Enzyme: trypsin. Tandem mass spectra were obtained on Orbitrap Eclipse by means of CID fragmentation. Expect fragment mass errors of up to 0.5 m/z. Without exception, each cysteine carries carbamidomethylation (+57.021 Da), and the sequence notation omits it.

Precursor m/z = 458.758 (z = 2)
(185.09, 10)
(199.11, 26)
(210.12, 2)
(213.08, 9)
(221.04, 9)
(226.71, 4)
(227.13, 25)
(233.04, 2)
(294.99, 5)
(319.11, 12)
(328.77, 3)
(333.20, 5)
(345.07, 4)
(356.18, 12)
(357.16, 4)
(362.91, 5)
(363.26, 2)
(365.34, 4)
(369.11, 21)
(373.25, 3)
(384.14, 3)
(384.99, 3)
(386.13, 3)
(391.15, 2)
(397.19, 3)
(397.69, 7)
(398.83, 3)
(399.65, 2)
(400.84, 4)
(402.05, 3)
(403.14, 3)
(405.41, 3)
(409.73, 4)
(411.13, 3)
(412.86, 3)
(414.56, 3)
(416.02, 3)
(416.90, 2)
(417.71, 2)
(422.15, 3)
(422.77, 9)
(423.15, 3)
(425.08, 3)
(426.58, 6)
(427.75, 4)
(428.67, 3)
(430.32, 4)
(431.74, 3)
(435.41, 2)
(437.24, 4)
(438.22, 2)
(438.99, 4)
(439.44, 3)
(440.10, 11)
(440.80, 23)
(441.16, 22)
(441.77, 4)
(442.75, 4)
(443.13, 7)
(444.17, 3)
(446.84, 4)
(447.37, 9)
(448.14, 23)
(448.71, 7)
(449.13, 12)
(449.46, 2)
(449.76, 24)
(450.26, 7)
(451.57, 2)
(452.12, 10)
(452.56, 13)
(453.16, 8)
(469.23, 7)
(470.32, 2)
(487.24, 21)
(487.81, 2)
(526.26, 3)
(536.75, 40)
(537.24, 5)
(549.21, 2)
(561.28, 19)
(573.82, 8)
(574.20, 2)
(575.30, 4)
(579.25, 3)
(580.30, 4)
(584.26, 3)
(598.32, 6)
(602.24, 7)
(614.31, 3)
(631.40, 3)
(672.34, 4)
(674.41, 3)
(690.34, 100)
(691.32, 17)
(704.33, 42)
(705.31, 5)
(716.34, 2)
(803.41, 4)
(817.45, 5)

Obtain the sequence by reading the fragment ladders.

The precursor's neutral mass is 915.501 Da, given m/z 458.758 and charge 2+.

y ladder as read from the C-terminus, with water plus a proton (19.018) as the base:
y 319.11: +300.09 = tentatively H + Y, or N + W, order unknown
y 448.14: +129.03 = E
y 561.28: +113.14 = L/I
y 690.34: +129.06 = E
y 803.41: +113.07 = L/I
Last y -> MH+ (whole peptide): 113.10 = L/I

b fragments, read from the N-terminus, starting with one proton (1.007):
b2 227.13: +226.12 = tentatively E + P, or L/I + L/I, order unknown
b3 356.18: +129.05 = E
b4 469.23: +113.05 = L/I
b5 598.32: +129.09 = E
From: last b ion; to: whole peptide (MH+ - H2O); difference: 300.18 = tentatively H + Y, or N + W, order unknown

These steps get as far as LLELE[300.09], leaving the gaps open. Leu and Ile weigh the same, so both are written L.

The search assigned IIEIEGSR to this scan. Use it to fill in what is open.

300.09: GSR, 300.155 by calculation
Whole peptide: calculated 915.503 Da, measured 915.501.

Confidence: high
Matched peaks: {"a2": 199.11, "b2": 227.13, "y3": 319.11, "b3": 356.18, "b3 M+1": 357.16, "y4": 448.14, "precursor-H2O++": 449.76, "b4": 469.23, "b4 M+1": 470.32, "y5": 561.28, "b5-H2O": 580.30, "b5": 598.32, "y6-H2O": 672.34, "y6": 690.34, "y6 M+1": 691.32, "y7": 803.41}